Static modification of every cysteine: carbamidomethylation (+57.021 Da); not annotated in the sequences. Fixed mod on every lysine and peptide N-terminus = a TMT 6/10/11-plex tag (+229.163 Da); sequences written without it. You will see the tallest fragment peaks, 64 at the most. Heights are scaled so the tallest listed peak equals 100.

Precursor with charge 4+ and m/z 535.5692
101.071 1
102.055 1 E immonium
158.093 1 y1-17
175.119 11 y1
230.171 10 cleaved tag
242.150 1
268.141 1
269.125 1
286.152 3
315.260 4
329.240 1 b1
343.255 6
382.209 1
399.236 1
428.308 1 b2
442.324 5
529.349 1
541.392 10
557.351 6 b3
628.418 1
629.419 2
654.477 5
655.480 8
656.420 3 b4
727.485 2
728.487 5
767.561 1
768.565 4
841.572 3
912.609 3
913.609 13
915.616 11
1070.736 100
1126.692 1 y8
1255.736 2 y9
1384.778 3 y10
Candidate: VVEVVEETIKGHSVR
Probability correct: 0.90
Mods: only the fixed ones
Chemical formula: C89[13C]8H165N23[15N]2O28
Theoretical neutral mass: 2138.2465 Da
Intensity explained: 18%
Bonds covered: 8 of 14
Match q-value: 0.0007
Taxon: Homo sapiens
Observed mass: 2138.248 Da
Residues whose order the peaks leave open: T8-V14

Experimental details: Sampled organism(s): Homo sapiens. Proteolytic enzyme: trypsin. Acquisition instrument: Q Exactive HF-X. Fragment peaks have been charge-reduced to 1+ wherever their charge could be determined.